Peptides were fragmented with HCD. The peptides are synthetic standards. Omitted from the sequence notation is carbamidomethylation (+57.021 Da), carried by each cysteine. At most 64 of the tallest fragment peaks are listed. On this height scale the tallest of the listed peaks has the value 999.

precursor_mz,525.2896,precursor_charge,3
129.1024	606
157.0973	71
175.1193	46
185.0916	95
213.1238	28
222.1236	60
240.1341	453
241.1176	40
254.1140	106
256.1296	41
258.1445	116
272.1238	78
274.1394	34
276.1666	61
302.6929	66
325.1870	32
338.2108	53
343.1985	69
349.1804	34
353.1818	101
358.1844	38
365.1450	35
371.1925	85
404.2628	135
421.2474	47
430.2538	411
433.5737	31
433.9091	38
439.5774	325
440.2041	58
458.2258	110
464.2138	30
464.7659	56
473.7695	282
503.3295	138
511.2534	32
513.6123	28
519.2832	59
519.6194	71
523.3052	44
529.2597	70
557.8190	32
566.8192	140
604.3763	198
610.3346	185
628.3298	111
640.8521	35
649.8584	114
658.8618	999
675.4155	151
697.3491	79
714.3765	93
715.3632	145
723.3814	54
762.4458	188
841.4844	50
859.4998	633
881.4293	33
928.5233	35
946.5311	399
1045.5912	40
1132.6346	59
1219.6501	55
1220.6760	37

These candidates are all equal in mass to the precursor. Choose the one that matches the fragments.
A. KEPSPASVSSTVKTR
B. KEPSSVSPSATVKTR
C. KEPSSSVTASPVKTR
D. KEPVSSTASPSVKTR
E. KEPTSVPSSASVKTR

Answer: B
The number of matched b and y ions is 16 for A, 25 for B, 19 for C, 13 for D and 10 for E.

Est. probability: 99%
Peaks accounted for: 157.10 = int. PS-CO; 175.12 = y1; 185.09 = int. PS; 240.13 = b2-H2O; 241.12 = b2-NH3; 254.11 = int. PSS-H2O; 256.13 = b5-H2O^2; 258.14 = b2; 272.12 = int. PSS; 274.14 = int. SSV; 276.17 = y2; 302.69 = y5^2; 338.21 = y6^2; 349.18 = b7-H2O^2; 358.18 = b7^2; 371.19 = int. PSSV; 404.26 = y3; 421.25 = y8-H2O^2; 430.25 = y8^2; 439.58 = y13^3; 458.23 = int. PSSVS; 464.77 = y9-H2O^2; 473.77 = y9^2; 503.33 = y4; 511.25 = b5-H2O; 519.28 = prec-H2O^3; 519.62 = prec-NH3^3; 523.31 = y10^2; 529.26 = b5; 557.82 = y11-H2O^2; 566.82 = y11^2; 604.38 = y5; 610.33 = y12^2; 628.33 = b6; 640.85 = b13-H2O^2; 658.86 = y13^2; 675.42 = y6; 697.35 = b7-H2O; 714.38 = y14-H2O^2; 715.36 = b7; 723.38 = y14^2; 762.45 = y7; 841.48 = y8-H2O; 859.50 = y8; 881.43 = b9-H2O; 928.52 = y9-H2O; 946.53 = y9; 1045.59 = y10; 1132.63 = y11